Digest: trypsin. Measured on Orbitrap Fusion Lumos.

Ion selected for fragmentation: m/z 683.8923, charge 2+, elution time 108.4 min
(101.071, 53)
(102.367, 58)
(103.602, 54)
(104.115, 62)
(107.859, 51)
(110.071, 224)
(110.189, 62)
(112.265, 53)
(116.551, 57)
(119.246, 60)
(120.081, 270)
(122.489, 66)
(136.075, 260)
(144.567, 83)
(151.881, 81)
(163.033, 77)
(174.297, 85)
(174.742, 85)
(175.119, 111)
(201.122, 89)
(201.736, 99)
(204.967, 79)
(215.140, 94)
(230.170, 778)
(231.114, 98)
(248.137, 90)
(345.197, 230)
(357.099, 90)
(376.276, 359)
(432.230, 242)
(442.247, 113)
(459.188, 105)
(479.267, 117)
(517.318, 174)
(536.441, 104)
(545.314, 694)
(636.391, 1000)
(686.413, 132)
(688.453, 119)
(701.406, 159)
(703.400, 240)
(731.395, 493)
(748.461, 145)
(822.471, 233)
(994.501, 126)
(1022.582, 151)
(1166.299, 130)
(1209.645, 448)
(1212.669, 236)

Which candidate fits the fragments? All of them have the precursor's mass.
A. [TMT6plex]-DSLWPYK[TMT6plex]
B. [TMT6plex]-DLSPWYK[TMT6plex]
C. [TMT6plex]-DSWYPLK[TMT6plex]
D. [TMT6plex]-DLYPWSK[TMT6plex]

The peptide is [TMT6plex]-DSLWPYK[TMT6plex] (A). In terms of matched b and y ions, the counts are 8 for A, 5 for B, 4 for C and 3 for D.

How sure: 95%
What each peak is:
136.075	immonium Y
201.122	SL internal
230.170	tag ion
345.197	b(1)
376.276	y(1)
432.230	b(2)
517.318	a(3)
545.314	b(3)
636.391	y(3)
703.400	a(4)
731.395	b(4)
822.471	y(4)
1022.582	y(6)